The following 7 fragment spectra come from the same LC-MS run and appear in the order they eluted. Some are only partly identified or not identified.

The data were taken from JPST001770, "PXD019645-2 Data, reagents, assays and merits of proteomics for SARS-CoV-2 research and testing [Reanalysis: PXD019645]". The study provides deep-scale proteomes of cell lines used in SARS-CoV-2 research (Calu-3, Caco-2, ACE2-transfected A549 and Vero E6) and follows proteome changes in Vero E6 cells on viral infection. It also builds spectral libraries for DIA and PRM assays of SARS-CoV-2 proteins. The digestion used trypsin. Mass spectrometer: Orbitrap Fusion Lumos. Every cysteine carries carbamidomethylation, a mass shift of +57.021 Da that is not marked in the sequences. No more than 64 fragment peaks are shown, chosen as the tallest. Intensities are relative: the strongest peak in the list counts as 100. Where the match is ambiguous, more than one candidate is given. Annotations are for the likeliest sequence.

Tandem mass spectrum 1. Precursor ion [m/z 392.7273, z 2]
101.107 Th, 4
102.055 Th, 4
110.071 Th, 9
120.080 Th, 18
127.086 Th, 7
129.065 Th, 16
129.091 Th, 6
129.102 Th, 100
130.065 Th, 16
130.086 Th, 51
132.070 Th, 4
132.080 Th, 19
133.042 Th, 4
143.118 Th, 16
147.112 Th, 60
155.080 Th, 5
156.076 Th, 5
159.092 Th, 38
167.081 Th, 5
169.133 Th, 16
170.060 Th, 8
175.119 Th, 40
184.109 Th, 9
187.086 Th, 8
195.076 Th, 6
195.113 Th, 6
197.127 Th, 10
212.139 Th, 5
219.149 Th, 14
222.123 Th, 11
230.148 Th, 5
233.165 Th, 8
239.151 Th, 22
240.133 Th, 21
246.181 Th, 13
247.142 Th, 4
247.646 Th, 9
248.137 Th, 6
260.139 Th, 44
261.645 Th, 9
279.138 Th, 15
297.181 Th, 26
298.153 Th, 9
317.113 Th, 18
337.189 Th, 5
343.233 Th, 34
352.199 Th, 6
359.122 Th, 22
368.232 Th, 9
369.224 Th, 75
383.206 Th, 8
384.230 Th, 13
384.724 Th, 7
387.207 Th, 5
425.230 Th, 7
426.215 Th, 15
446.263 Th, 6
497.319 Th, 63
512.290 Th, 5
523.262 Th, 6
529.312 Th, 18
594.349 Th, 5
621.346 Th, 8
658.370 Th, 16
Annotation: none
Sequence: none found

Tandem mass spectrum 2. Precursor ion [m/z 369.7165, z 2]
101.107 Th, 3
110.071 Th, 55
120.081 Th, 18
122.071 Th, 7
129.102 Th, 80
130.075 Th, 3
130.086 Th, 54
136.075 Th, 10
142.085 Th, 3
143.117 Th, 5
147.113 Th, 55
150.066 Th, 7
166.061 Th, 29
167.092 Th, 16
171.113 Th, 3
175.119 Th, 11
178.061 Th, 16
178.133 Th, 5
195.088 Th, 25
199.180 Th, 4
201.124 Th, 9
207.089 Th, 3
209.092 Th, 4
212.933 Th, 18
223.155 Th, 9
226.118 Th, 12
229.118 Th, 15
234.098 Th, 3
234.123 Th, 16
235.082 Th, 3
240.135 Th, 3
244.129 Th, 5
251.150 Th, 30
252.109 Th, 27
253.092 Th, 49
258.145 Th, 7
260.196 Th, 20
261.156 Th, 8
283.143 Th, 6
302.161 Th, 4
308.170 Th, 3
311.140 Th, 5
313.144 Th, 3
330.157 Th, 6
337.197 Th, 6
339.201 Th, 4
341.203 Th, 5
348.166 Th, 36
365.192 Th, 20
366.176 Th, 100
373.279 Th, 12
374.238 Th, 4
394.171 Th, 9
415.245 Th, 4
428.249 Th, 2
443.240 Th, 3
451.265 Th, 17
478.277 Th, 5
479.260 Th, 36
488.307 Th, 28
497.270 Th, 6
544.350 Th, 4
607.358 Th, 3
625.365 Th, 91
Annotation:
K immonium: 101.11
H immonium: 110.07
y1-H2O+: 129.10
y1-NH3+: 130.09
y1+: 147.11
a2+: 167.09
b2+: 195.09
b3-H2O+: 234.10
b3+: 252.11
y2+: 260.20
int HGL: 308.17
a4+: 337.20
y6++: 341.20
b4+: 365.19
y3+: 374.24
y5+: 544.35
Sequence: GHGLNIK
Certainty: 0.85
Alternative assignments: none
Elemental formula: C32H55N11O9 | Backbone bonds with an ion: 6 of 6 | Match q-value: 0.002

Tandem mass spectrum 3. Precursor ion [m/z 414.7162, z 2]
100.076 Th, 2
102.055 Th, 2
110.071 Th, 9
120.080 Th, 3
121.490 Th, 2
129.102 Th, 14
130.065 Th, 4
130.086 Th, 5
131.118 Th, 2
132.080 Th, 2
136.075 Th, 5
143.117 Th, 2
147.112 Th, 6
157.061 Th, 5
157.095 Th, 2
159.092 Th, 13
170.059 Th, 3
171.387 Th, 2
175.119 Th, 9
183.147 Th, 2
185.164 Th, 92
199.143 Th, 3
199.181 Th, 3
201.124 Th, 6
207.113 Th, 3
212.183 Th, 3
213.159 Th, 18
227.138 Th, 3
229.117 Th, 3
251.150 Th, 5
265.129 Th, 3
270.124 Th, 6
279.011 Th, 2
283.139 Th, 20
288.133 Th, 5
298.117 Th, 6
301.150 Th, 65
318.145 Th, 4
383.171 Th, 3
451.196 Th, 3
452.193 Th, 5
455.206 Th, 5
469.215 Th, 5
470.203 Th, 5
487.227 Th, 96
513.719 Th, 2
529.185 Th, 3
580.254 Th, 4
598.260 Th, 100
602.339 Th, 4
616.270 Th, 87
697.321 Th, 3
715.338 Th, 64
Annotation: none
Sequence: unidentified

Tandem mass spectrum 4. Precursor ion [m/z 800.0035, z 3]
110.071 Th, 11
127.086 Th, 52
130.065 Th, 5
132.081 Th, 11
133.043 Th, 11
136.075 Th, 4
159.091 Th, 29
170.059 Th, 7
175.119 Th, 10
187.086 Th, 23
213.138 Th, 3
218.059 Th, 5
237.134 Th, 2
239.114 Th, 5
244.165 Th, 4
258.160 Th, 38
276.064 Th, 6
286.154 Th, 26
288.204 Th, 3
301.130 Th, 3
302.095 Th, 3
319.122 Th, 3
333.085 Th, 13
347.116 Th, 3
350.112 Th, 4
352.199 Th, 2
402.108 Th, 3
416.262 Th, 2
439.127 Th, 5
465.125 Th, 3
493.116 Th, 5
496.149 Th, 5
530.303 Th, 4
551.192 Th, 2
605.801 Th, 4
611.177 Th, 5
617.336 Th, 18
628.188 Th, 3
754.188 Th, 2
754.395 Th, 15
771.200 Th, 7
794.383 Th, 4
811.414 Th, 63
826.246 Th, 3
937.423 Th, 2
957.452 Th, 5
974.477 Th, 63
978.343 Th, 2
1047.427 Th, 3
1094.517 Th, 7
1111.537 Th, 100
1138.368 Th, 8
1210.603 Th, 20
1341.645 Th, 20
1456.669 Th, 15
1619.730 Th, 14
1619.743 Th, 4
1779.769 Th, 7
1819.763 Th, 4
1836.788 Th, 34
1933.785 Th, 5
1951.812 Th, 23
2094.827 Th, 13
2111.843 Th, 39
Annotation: none
Sequence: none found

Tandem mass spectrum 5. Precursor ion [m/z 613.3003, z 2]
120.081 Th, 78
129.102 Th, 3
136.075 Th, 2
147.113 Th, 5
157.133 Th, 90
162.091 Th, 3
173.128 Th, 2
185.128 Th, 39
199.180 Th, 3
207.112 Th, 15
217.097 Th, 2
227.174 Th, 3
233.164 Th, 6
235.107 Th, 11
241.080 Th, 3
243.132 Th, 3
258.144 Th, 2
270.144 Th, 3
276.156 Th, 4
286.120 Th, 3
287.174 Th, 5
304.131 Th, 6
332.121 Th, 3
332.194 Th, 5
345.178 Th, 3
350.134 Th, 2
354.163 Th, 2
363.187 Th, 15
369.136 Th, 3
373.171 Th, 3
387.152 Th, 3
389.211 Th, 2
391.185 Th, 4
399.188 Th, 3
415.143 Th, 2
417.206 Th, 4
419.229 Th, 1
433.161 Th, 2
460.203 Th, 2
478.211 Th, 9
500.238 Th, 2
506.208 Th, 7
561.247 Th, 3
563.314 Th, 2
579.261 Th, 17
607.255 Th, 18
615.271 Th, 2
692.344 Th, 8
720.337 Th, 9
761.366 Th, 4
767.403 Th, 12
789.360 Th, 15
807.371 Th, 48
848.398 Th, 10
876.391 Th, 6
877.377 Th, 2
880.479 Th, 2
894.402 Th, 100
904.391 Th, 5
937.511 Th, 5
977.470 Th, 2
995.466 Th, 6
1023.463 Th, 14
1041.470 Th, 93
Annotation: none
Sequence: not identified

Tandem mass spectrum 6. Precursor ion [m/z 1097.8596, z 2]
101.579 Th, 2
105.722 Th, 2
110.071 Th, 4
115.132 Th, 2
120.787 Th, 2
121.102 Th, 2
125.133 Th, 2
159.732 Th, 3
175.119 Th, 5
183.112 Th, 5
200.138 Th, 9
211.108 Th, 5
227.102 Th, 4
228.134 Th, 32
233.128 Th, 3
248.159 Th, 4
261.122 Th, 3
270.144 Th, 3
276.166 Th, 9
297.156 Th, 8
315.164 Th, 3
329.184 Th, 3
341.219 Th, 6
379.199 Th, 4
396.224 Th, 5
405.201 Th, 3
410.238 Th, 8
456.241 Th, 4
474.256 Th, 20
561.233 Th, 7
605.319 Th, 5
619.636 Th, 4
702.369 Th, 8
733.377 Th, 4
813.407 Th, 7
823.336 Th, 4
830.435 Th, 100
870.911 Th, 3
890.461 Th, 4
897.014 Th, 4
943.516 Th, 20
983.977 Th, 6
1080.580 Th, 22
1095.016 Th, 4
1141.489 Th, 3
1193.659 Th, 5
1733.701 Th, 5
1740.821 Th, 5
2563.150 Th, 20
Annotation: none
Sequence: no reliable match

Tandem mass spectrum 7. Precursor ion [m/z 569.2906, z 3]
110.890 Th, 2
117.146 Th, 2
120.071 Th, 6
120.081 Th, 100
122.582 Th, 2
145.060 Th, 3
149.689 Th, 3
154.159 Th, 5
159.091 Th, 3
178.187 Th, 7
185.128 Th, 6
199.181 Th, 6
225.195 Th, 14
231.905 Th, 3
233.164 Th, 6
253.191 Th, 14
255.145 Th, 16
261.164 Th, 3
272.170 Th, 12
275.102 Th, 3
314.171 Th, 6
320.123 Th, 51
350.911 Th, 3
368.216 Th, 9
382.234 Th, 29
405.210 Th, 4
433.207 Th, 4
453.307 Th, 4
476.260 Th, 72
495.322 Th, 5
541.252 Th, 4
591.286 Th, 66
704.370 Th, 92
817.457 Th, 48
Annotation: none
Sequence: none found